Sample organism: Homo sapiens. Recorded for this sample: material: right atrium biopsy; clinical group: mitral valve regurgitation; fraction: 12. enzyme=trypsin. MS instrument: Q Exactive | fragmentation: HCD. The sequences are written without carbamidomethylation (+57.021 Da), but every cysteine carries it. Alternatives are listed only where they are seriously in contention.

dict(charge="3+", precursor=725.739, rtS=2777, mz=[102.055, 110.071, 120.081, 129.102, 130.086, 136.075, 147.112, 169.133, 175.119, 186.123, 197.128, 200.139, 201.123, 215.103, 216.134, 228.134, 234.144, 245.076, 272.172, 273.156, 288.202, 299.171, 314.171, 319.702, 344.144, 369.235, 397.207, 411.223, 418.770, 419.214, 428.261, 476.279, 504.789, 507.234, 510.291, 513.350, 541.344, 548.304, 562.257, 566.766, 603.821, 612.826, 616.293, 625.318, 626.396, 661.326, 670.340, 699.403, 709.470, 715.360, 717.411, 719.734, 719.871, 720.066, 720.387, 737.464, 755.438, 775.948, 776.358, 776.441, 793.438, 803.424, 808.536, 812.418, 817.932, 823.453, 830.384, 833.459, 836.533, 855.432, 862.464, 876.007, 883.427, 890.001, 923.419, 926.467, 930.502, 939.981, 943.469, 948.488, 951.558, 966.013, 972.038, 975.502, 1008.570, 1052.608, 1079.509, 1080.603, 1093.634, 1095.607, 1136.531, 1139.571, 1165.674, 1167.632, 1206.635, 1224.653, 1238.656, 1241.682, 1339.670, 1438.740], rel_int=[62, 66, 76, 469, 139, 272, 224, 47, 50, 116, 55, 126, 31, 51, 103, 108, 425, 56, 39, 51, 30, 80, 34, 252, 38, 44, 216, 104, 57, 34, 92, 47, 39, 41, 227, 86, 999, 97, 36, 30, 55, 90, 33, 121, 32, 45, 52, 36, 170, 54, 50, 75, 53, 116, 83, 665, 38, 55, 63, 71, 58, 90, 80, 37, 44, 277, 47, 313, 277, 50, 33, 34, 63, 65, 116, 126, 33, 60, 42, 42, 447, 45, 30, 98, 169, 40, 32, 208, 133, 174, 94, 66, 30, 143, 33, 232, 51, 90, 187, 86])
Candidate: RISALPVVDESGKVVDIYSK - 0.99
Mods: none
Chemical formula: C97H163N25O31
Cleavages seen: 15 of 19
Measured neutral mass: 2174.195 Da
Fragment annotation: {"immonium E": 102.055, "y1-H2O": 129.102, "y1-NH3": 130.086, "immonium Y": 136.075, "y1": 147.112, "int PV-CO": 169.133, "int GK": 186.123, "int PV": 197.128, "int IS": 201.123, "int VD": 215.103, "y2-H2O": 216.134, "y2": 234.144, "int DE": 245.076, "int SGK": 273.156, "int VVD": 314.171, "b6^2": 319.702, "int VDE": 344.144, "b7^2": 369.235, "y3": 397.207, "int PVVD": 411.223, "b8^2": 418.770, "b4": 428.261, "b9^2": 476.279, "y9^2": 504.789, "y4": 510.291, "a5": 513.350, "b5": 541.344, "y10^2": 548.304, "b12-H2O^2": 603.821, "b12^2": 612.826, "y5": 625.318, "y12^2": 670.340, "a7": 709.470, "b14-H2O^2": 717.411, "precursor-H2O^3": 719.734, "y13^2": 719.871, "precursor-NH3^3": 720.066, "b7": 737.464, "b15^2": 775.948, "a8": 808.536, "y15^2": 817.932, "y7": 823.453, "b16^2": 833.459, "b8": 836.533, "b17^2": 890.001, "b9": 951.558, "y9": 1008.570, "a10": 1052.608, "b10": 1080.603, "y10": 1095.607, "b11": 1167.632, "b12-H2O": 1206.635, "b12": 1224.653, "y12": 1339.670, "y13": 1438.740}